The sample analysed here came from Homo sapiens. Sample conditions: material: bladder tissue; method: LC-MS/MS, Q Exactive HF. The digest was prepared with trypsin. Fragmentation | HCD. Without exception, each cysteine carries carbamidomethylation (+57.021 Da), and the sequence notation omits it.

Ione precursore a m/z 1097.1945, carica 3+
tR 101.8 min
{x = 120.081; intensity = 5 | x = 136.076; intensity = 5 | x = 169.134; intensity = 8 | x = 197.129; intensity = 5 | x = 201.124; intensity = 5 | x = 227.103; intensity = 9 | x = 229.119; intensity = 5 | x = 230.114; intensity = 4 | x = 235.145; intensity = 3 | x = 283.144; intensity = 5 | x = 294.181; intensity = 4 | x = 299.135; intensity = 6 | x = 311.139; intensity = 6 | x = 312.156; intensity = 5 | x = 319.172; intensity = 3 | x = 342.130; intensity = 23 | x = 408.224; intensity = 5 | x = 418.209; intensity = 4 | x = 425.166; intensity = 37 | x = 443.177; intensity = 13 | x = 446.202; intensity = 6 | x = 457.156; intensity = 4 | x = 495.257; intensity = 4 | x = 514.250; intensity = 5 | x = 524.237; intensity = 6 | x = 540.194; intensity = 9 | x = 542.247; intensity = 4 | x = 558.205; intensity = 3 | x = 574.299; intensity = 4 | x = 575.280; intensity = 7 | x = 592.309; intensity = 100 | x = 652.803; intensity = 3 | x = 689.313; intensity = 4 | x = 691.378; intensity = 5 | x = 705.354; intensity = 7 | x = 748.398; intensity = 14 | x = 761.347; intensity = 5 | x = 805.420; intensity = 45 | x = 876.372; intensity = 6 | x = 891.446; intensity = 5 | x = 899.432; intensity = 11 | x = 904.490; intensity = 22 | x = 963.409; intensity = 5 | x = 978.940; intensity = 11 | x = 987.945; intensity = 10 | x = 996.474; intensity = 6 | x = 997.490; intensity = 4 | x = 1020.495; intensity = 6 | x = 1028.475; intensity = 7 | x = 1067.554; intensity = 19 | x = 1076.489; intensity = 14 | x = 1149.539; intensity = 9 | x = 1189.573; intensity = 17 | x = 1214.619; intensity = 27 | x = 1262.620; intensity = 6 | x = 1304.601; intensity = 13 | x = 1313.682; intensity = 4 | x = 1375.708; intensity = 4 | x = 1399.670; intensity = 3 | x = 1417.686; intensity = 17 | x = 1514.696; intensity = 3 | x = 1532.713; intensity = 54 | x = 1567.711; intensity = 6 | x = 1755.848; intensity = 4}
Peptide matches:
  (+42.01)-KGEFSGDDSLLDLDPEDTVFYVGGVPSNFK, 90%
Calculated monoisotopic mass: 3288.5350 Da
Mass error: +8.1 ppm
Share of listed intensity explained: 49%
Cleavages seen: 12 of 29
From protein: Laminin subunit alpha-4 (LAMA4, Q16363)
Residues: 963-992
Protein's organism: Homo sapiens
Order not shown by the fragments: K1-D14, P15-T18, F29-K30
Matched peaks:
  120.08 imm F
  136.08 imm Y
  294.18 y2
  299.14 internal-PSN
  342.13 internal-DPE
  408.22 y3
  443.18 internal-PEDT
  446.20 internal-PSNF
  457.16 internal-DPED
  495.26 y4
  542.25 internal-PEDTV
  574.30 y5-H2O
  575.28 y5-NH3
  592.31 y5
  689.31 internal-PEDTVF
  691.38 y6
  748.40 y7
  805.42 y8
  904.49 y9
  1067.55 y10
  1214.62 y11
  1313.68 y12
  1755.85 y16